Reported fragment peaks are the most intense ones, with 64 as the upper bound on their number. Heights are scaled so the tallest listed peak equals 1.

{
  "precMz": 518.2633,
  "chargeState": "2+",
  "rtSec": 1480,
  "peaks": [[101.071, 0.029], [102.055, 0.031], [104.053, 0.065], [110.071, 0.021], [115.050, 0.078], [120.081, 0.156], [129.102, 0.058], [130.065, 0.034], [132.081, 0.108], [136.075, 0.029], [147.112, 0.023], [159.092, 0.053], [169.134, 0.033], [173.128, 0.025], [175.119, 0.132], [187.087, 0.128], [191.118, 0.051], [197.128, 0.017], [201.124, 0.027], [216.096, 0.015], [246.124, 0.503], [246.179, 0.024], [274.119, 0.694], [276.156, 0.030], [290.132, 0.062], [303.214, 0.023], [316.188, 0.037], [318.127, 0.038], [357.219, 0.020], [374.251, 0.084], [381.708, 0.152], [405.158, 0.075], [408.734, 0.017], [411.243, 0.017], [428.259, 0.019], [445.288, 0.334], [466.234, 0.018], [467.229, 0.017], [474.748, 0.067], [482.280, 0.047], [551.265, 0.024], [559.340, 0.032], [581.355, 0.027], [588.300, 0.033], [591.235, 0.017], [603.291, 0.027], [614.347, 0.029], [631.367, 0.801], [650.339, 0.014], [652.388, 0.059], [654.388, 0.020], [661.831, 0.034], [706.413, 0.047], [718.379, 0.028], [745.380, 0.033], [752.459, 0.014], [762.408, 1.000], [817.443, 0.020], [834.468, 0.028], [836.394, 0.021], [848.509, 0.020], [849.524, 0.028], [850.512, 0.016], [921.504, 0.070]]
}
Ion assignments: {"y_1+ +R": 175.119, "y_2+ +K": 303.214, "y_3+ +A": 374.251, "y_4+ +A": 445.288, "y_5+ +W": 631.367, "y_5++": 316.188, "y_6+ +M": 762.408, "y_6++": 381.708, "y_7++ +W": 474.748, "b_2+ +SW": 274.119, "b_3+ +M": 405.158, "b_4+ +W": 591.235, "y_4-NH3+": 428.259, "y_6-NH3+": 745.380, "y_7-NH3++": 466.234, "a_2+": 246.124, "internal-WM-CO": 290.132, "internal-WM": 318.127, "immonium M": 104.053, "immonium W": 159.092}
Likeliest peptide: SWMWAAKR
Conf.: firm, 99%
Runners-up: -
Molecular formula: C48H70N14O10S; Precursor mass error: +0.0 ppm; Matched intensity: 72%; Bond coverage: 7 of 7; Organism: Akkermansia muciniphila
Probable co-eluting peptide: AFEEHSPSGFEPVAVAVHR (4+), giving y_3+ 411.243, y_4+ 482.280, y_5+ 581.355, y_6+ 652.388, y_8+ 848.509

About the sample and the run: The origin of the sample is Akkermansia muciniphila ATCC BAA-835. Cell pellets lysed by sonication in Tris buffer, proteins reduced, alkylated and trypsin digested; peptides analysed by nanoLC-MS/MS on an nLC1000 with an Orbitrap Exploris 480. Recorded for this sample: strain: MucT (ATCC BAA-835); material: cells; medium: basal medium; treatment: vehicle control; time: 12 h. Proteins were digested with trypsin. The spectra come from Orbitrap Exploris 480, and fragmentation was by HCD.